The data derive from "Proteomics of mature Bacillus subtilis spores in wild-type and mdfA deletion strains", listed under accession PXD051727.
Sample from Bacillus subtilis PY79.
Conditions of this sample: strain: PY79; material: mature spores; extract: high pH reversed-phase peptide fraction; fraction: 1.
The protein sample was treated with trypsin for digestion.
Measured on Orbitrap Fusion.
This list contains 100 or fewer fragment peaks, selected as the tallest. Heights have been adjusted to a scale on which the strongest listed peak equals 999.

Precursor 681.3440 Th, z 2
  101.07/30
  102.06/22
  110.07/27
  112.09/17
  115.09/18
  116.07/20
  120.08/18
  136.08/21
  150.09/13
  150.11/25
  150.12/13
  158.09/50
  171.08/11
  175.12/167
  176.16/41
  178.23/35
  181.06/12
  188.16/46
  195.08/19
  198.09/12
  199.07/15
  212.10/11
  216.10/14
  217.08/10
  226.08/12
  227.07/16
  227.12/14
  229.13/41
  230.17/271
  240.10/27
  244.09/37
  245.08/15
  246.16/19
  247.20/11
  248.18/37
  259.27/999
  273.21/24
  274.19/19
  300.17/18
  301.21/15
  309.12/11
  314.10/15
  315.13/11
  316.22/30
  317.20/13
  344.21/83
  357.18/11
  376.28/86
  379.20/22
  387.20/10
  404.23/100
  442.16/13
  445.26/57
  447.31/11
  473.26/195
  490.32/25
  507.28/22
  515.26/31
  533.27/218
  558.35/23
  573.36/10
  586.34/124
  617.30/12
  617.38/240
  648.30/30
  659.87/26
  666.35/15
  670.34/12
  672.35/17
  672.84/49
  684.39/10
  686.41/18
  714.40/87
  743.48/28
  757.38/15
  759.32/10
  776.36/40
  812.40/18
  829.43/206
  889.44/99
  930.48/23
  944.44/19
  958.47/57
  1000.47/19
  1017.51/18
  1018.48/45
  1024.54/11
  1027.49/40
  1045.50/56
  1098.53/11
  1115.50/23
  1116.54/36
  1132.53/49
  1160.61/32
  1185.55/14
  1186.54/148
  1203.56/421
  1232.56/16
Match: (tmt)-NEIQDESAAR - very high
Modified residues: a TMT 6/10/11-plex tag on the N-terminus; Formula: C52[13C]4H93N16[15N]O22; Calculated mass: 1360.6786 Da; Mass error: -3.8 ppm; Protein's organism: Bacillus subtilis
Explained peaks: whole tag (230.17) | y5 (533.27) | b5 (829.43) | b2 (473.26) | y1 (175.12) | b3 (586.34) | y4 (404.23) | y8 (889.44) | b4 (714.40) | b1 (344.21) | a2 (445.26) | b6 (958.47) | b7 (1045.50) | y1-NH3 (158.09) | precursor-NH3^2+ (672.84) | y9 (1018.48) | y2-NH3 (229.13) | b7-H2O (1027.49) | y7 (776.36) | b8 (1116.54) | y5-H2O (515.26) | a1 (316.22) | y6 (648.30) | Q immonium (101.07) | a3 (558.35) | a6 (930.48) | E immonium (102.06) | y9-H2O (1000.47) | y2 (246.16) | b5-NH3 (812.40) | y3-NH3 (300.17) | a4 (686.41) | a7 (1017.51) | R-NH3 immonium (112.09) | precursor-H2O^2+ (672.35) | y3 (317.20) | b8-H2O (1098.53) | internal IQD (357.18) | y4-NH3 (387.20) | y7-NH3 (759.32)